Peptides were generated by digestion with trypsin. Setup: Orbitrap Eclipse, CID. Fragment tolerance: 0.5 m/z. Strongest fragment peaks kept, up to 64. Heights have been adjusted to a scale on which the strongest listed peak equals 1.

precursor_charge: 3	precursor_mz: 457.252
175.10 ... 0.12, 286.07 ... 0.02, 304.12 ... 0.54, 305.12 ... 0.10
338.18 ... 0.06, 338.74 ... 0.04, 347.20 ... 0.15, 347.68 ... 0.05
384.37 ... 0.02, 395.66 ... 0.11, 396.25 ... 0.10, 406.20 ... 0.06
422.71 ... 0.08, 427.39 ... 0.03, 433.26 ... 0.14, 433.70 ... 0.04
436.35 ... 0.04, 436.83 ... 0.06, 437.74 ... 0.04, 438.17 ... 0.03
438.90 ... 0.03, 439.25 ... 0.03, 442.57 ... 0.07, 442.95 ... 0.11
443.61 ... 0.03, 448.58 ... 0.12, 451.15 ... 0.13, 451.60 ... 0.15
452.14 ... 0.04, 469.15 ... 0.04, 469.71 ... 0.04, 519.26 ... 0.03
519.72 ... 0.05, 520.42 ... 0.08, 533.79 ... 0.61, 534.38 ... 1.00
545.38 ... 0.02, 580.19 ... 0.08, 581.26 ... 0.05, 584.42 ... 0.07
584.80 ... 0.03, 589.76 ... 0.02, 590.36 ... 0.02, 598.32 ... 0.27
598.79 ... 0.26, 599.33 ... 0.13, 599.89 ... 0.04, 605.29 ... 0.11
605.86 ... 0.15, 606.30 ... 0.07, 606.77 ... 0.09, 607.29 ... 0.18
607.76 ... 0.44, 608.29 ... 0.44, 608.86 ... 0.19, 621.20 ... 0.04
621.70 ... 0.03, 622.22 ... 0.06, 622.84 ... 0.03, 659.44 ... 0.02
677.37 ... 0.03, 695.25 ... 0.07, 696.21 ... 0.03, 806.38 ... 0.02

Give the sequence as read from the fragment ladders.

The neutral mass of the precursor (m/z 457.252, 3+) is 1368.734 Da.

Here is the y series, read from the C-terminus and starting from water plus a proton (19.018):
y1 175.10: +156.08 = R
y2 304.12: +129.02 = E
y3 433.26: +129.14 = E
y4 580.19: +146.93 = F
y5 695.25: +115.06 = D
From the last y ion to the whole peptide (MH+): 674.49 = an unassigned stretch

The b series is read from the N-terminus and starts from a proton (1.007):
b1 406.20: +405.19 = T with the terminal +304.21
b2 519.26: +113.06 = L/I

Given the precursor mass, the b ion at 519.26 and the y ion at 695.25 break bonds that are 156.24 apart: R

The matched peptide is [TMTpro]-TIRDFEER, calculated mass 1368.732 Da. Telling L from I takes more than these masses.

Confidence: 0.99
Explained peaks: 175.10 = y1, 304.12 = y2, 433.26 = y3, 580.19 = y4, 695.25 = y5, 406.20 = b1, 519.26 = b2, 395.66 = b4++, 533.79 = b6++, 598.32 = b7++, 451.60 = precursor-H2O+++, 696.21 = y5 isotope